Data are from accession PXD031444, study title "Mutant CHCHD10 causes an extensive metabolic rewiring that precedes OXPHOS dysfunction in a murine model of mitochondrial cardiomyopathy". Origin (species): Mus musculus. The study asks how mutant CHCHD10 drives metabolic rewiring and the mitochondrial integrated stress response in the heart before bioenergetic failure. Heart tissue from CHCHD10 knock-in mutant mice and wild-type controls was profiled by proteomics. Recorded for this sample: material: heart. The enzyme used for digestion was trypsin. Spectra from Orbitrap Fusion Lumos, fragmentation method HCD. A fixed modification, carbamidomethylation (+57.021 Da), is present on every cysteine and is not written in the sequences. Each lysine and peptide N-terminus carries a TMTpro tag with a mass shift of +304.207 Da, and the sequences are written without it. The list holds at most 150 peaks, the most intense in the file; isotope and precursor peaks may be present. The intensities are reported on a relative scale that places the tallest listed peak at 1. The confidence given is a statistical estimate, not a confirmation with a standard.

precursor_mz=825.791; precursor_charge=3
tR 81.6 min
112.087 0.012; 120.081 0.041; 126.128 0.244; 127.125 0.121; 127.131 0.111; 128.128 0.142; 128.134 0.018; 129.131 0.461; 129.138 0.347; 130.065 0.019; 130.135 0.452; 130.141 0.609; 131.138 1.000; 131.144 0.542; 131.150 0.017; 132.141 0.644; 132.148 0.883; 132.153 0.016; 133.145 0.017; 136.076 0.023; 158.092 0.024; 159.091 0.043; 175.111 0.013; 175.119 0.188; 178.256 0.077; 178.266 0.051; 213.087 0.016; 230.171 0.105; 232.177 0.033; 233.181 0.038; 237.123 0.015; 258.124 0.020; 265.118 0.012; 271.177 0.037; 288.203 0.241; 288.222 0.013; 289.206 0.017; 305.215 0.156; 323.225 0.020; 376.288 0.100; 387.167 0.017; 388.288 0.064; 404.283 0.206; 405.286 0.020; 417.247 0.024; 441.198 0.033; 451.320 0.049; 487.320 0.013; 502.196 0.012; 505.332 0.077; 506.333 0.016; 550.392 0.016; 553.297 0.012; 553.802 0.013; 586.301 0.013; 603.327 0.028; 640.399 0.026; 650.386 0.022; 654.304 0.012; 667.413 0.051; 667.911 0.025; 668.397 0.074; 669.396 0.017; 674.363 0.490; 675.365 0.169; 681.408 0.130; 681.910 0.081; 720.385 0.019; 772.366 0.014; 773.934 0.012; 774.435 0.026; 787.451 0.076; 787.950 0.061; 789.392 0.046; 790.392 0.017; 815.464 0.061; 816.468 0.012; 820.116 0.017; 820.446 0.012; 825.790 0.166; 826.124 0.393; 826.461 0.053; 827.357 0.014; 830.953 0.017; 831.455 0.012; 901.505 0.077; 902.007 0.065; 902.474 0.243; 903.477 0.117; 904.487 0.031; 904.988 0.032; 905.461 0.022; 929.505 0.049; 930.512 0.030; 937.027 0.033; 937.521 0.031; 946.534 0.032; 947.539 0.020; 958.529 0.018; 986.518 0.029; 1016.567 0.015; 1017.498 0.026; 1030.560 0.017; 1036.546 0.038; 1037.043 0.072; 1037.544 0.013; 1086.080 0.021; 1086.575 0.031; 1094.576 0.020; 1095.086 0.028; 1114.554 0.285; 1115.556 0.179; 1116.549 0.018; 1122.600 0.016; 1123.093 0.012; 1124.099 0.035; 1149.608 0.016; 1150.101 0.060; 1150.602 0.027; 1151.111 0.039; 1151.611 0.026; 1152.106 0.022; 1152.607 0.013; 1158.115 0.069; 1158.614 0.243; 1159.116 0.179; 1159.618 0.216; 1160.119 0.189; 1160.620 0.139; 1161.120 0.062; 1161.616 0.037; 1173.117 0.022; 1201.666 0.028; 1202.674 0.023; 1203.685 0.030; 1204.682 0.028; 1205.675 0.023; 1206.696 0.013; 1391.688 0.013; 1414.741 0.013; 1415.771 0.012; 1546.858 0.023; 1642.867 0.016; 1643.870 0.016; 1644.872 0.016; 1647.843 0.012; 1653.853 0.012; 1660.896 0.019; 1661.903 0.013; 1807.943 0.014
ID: VTYFNKPDIDAWELR
Match probability: 99%
Modifications: only the fixed ones | Elemental formula: C103[13C]14H177N23[15N]4O31 | Intensity explained: 80% | Source protein: Cytochrome c oxidase subunit 5A, mitochondrial (Cox5a, P12787) | Position in protein: 53-67 | Taxon: Mus musculus | Precursor neutral mass: 2474.351 Da | Order not shown by the fragments: none
Assigned peaks: 175.12 = y1 | 288.20 = y2 | 417.25 = y3 | 603.33 = y4 | 674.36 = y5 | 789.39 = y6 | 902.47 = y7 | 1017.50 = y8 | 1114.55 = y9 | 1546.86 = y10 | 773.93 = y10(2+) | 1660.90 = y11 | 830.95 = y11(2+) | 1036.55 = y14(2+) | 404.28 = b1 | 505.33 = b2 | 668.40 = b3 | 815.46 = b4 | 929.51 = b5 | 681.41 = b6(2+) | 787.45 = b8(2+) | 901.51 = b10(2+) | 937.03 = b11(2+) | 1094.58 = b13(2+) | 158.09 = y1-NH3 | 271.18 = y2-NH3 | 586.30 = y4-NH3 | 772.37 = y6-NH3 | 487.32 = b2-H2O | 650.39 = b3-H2O | 1086.08 = b13-NH3(2+) | 376.29 = a1 | 640.40 = a3 | 820.12 = precursor-NH3(3+) | 825.79 = precursor(3+) | 213.09 = internal-PD | 237.12 = internal-TY-CO | 258.12 = internal-AW | 265.12 = internal-TY | 387.17 = internal-AWE | 441.20 = internal-PDID | 502.20 = internal-DAWE | 112.09 = imm. R-NH3 | 120.08 = imm. F | 136.08 = imm. Y | 159.09 = imm. W | 305.22 = cleaved tag | 126.13 = reporter | 127.13 = reporter | 127.13 = reporter | 128.13 = reporter | 128.13 = reporter | 129.13 = reporter | 129.14 = reporter | 130.14 = reporter | 130.14 = reporter | 131.14 = reporter | 131.14 = reporter | 131.15 = reporter | 132.14 = reporter | 132.15 = reporter | 132.15 = reporter | 133.15 = reporter | 289.21 = y2 isotope | 405.29 = b1 isotope | 506.33 = b2 isotope | 669.40 = b3 isotope | 675.37 = y5 isotope | 681.91 = b6(2+) isotope | 787.95 = b8(2+) isotope | 790.39 = y6 isotope | 816.47 = b4 isotope | 820.45 = precursor-NH3(3+) isotope | 826.12 = precursor(3+) isotope | 826.46 = precursor(3+) 2nd isotope | 831.46 = y11(2+) isotope | 902.01 = b10(2+) isotope | 903.48 = y7 isotope | 904.49 = y7 2nd isotope | 930.51 = b5 isotope | 937.52 = b11(2+) isotope | 1037.04 = y14(2+) isotope | 1037.54 = y14(2+) 2nd isotope | 1086.58 = b13-NH3(2+) isotope | 1095.09 = b13(2+) isotope | 1115.56 = y9 isotope | 1116.55 = y9 2nd isotope | 1661.90 = y11 isotope